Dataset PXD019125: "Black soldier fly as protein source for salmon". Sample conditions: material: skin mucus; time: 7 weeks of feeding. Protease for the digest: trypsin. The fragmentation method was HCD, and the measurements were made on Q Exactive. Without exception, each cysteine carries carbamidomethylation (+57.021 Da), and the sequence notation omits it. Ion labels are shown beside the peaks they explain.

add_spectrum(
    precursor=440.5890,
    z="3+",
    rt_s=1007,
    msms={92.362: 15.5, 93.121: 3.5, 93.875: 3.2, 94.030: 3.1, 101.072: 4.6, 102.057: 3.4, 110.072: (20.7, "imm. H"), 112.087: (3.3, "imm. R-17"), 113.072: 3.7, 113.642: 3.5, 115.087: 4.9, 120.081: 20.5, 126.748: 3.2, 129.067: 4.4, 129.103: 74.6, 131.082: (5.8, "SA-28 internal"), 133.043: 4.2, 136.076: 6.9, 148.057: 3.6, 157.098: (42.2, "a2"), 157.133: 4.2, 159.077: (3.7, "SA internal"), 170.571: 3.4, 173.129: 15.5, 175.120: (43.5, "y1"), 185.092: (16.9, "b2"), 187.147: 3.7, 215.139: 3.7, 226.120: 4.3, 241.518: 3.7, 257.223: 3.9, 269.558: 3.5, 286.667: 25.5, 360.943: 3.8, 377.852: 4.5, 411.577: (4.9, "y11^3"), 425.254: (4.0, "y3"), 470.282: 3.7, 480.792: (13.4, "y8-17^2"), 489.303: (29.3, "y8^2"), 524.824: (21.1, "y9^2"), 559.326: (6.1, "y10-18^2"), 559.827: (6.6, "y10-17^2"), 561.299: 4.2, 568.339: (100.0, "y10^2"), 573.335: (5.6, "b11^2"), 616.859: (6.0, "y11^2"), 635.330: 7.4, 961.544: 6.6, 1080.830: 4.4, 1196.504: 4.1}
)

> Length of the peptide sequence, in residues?
The peptide is 12 residues long.

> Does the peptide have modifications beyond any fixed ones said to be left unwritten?
No, none to report.

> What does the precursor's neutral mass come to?
1318.745 Da, obtained as 3 × (m/z − 1.00728).

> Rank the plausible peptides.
{"SPSAPSRVIHLR": 0.99}